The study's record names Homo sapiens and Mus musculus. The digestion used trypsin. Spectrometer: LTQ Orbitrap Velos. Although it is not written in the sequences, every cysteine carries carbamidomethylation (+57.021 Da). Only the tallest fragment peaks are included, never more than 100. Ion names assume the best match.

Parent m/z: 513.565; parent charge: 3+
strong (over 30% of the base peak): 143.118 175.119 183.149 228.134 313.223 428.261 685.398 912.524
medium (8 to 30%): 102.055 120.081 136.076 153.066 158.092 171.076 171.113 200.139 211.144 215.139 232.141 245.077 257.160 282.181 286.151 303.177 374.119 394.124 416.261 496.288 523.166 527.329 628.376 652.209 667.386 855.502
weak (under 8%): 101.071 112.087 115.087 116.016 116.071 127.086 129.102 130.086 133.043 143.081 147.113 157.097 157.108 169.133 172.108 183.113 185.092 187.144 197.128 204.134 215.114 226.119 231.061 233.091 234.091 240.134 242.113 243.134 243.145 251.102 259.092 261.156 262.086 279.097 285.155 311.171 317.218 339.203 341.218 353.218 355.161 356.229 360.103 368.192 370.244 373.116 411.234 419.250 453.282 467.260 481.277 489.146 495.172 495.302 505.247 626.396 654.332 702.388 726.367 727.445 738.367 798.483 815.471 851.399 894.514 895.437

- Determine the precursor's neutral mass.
  With 1.00728 as the proton mass, (m/z − 1.00728) × 3 = 1537.673 Da.

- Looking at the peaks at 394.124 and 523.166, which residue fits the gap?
  The residue mass of glutamate (E) is 129.043, which matches the gap of 129.042.

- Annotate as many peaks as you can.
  {"Imm-E": 102.055, "Imm-R-NH3": 112.087, "Imm-C(cam)": 133.043, "Imm-Y": 136.076, "y1-H2O": 157.108, "y1-NH3": 158.092, "y1": 175.119, "y2-NH3": 215.114, "y2": 232.141, "a2": 251.102, "y5²⁺": 257.160, "b2": 279.097, "int PIA": 282.181, "y3-NH3": 286.151, "y3": 303.177, "int PIAG": 339.203, "int DDE": 360.103, "int DEE": 374.119, "b3": 394.124, "y4": 416.261, "int DDEE": 489.146, "a4": 495.172, "y5-NH3": 496.288, "b4": 523.166, "y6": 626.396, "b5": 652.209, "y7": 727.445}

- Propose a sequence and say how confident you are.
  YDDEECTLPIAGR (99%)

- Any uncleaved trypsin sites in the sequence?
  No site was missed.